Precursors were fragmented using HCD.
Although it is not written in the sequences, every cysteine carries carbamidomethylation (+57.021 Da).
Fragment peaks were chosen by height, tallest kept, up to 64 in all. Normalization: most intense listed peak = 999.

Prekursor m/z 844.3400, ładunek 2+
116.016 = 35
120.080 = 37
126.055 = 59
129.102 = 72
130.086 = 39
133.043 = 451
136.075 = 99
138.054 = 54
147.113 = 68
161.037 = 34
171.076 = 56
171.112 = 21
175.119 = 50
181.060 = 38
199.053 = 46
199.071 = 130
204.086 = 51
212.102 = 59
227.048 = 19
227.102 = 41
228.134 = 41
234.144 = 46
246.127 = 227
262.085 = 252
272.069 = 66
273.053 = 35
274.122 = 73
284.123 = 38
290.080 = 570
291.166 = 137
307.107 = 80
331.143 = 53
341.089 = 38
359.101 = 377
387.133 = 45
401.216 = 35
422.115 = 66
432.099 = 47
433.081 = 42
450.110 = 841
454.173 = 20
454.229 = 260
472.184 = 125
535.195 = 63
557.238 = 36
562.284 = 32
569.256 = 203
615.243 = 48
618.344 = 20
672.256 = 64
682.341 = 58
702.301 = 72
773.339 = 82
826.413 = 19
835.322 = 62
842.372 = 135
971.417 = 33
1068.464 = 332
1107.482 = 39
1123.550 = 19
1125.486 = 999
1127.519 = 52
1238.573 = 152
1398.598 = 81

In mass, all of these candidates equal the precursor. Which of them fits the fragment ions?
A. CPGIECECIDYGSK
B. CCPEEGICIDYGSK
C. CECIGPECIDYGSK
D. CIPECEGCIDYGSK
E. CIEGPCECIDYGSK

Candidate C.

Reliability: near certain, 99%
Assignments:
  147.113 y_1
  234.144 y_2
  291.166 y_3
  454.229 y_4
  569.256 y_5
  682.341 y_6
  842.372 y_7
  971.417 y_8
  1068.464 y_9
  1125.486 y_10
  1238.573 y_11
  1398.598 y_12
  290.080 b_2
  450.110 b_3
  129.102 y_1-H2O
  130.086 y_1-NH3
  1107.482 y_10-H2O
  272.069 b_2-H2O
  432.099 b_3-H2O
  133.043 a_1
  262.085 a_2
  422.115 a_3
  171.112 internal IG
  227.102 internal PE
  246.127 internal CI-CO
  274.122 internal CI
  284.123 internal GPE
  331.143 internal CIG
  387.133 internal PEC
  615.243 internal PECID
  136.075 imm(Y)